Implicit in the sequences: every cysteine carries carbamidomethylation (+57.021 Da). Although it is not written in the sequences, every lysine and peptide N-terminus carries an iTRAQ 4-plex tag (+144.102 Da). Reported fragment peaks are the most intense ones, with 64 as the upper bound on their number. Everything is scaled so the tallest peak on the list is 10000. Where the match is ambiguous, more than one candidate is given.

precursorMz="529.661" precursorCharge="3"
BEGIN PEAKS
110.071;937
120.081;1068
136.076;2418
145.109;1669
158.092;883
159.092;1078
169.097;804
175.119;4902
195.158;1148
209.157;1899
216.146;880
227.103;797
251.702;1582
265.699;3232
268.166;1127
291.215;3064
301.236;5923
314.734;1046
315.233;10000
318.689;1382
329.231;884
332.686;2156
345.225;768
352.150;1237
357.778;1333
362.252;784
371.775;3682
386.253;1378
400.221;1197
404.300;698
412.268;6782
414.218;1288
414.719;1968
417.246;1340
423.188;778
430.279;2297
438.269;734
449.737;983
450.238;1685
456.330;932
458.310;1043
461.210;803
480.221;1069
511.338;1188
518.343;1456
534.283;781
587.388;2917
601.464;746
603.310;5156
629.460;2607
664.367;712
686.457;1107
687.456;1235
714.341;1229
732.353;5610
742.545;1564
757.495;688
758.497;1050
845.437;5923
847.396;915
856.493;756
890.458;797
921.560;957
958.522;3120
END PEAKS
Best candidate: KLVILEGELER
Probability: 0.99
Not ruled out: none
Theoretical neutral mass: 1585.9647 Da; Cleavages seen: 8 of 10; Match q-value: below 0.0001; Protein match: Tropomyosin beta chain (Tpm2, P58774); Location: 168-178; Taxon: Mus musculus; Measured neutral mass: 1585.961 Da
Fragment annotation:
145.11  whole tag
158.09  y1-NH3
175.12  y1
209.16  b1++
265.70  b2++
315.23  b3++
371.78  b4++
400.22  y3-NH3
414.22  y7-H2O++
417.25  y3
601.46  a3
603.31  y5
629.46  b3
714.34  y6-H2O
732.35  y6
742.55  b4
845.44  y7
958.52  y8

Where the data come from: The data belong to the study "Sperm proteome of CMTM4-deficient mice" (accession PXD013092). The sample comes from Mus musculus. Recorded for this sample: material: sperm; itraq mix: Cmtm4 knockout and wild type. Enzymatic digestion was performed using trypsin. Acquired on Q Exactive.